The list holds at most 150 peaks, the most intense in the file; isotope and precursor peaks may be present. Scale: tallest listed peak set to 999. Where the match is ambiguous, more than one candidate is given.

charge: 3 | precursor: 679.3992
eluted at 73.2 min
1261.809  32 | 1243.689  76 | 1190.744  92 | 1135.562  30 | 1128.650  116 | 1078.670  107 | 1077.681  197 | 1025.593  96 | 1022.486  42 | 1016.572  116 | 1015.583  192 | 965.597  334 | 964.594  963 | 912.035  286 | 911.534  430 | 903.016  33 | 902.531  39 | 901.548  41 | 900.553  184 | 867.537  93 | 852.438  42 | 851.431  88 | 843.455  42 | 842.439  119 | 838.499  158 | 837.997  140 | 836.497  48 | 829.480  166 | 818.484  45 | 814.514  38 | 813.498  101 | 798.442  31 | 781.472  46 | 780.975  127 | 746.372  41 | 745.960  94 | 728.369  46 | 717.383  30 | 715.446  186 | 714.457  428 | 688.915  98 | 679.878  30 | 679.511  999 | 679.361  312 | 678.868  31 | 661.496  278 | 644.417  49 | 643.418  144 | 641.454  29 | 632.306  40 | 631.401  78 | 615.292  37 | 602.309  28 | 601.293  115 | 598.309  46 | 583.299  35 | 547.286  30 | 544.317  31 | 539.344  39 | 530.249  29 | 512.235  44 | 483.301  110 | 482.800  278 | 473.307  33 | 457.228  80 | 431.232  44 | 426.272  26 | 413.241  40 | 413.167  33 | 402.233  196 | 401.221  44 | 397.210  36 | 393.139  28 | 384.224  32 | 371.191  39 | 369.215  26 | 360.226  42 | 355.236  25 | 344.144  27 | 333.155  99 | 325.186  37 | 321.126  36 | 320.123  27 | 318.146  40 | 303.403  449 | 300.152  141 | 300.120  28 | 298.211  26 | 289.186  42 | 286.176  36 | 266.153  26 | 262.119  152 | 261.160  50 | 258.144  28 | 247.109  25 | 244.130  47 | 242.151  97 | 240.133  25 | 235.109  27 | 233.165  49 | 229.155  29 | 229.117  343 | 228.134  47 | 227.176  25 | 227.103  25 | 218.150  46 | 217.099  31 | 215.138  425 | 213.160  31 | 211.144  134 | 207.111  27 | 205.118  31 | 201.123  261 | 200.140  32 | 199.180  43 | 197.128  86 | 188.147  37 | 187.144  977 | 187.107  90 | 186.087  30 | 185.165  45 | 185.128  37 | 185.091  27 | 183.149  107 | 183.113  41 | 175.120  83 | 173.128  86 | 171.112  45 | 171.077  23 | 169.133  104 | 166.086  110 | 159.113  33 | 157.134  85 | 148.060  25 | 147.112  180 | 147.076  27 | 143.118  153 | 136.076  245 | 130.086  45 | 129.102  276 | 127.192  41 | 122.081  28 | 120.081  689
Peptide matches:
- TLFNALDAILPPERPIKK [0.99]
PTMs: none; Calculated mass: 2035.1830 Da; Error: -3.5 ppm; Matched intensity: 51%; Neutral mass: 2035.176 Da
Peak identities: 147.112 = y1, 867.537 = y7, 964.594 = y8, 482.800 = y8 2+, 1077.681 = y9, 539.344 = y9 2+, 1261.809 = y11, 631.401 = y11 2+, 688.915 = y12 2+, 780.975 = y14 2+, 837.997 = y15 2+, 911.534 = y16 2+, 215.138 = b2, 547.286 = b5, 129.102 = y1-H2O, 130.086 = y1-NH3, 829.480 = y15-NH3 2+, 902.531 = y16-H2O 2+, 903.016 = y16-NH3 2+, 197.128 = b2-H2O, 187.144 = a2, 157.134 = int. AL-CO, 183.149 = int. LP-CO, 185.128 = int. AL, 186.087 = int. NA, 199.180 = int. IL-CO, 201.123 = int. LD-CO, 211.144 = int. LP, 227.103 = int. PE, 227.176 = int. IL, 229.117 = int. LD, 233.165 = int. LF-CO, 261.160 = int. LF, 262.119 = int. FN, 298.211 = int. AIL, 300.152 = int. ALD, 333.155 = int. FNA, 371.191 = int. ALDA, 413.241 = int. LDAI, 120.081 = immonium F, 188.147 = a2 M+1, 483.301 = y8 2+ M+1, 781.472 = y14 2+ M+1, 838.499 = y15 2+ M+1, 912.035 = y16 2+ M+1, 965.597 = y8 M+1

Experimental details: Protein cleavage by trypsin. Fragmentation method: HCD.